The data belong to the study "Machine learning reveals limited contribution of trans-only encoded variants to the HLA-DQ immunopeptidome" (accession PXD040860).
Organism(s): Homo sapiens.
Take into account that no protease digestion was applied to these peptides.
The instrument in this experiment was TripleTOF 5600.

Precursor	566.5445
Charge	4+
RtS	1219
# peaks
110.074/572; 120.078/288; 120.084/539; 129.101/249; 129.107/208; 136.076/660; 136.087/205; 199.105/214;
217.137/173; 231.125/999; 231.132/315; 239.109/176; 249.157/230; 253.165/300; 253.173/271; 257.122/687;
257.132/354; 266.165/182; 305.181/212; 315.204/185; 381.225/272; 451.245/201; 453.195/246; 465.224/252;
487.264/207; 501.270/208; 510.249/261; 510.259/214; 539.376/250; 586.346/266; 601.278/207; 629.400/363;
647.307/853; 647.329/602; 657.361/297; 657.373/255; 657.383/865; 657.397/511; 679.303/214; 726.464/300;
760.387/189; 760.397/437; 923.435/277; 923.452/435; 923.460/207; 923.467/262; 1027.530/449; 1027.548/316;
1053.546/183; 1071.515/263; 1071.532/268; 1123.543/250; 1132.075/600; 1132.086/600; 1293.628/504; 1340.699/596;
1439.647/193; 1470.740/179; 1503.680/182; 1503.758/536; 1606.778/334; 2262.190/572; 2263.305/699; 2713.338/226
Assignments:
  110.074 Imm-H
  120.078 Imm-F
  136.076 Imm-Y
  253.165 b2-NH3
  257.122 y2
  586.346 b5
  647.307 y5
  647.329 y11++
  657.383 b6
  760.397 y6
  923.460 y7
  1027.530 b10
  1123.543 y9
  1132.075 precursor++
  1293.628 y11
  1340.699 b13
  1503.758 b14
  1606.778 y14
Possible sequences:
1) LRKMGAPESGLAEYLFDKHT (confidence 90%)
Elemental formula: C101H159N27O30S
Precursor mass error: +1.0 ppm
Bond coverage: 9 of 19
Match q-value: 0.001
Organism: Homo sapiens
Measured neutral mass: 2262.149 Da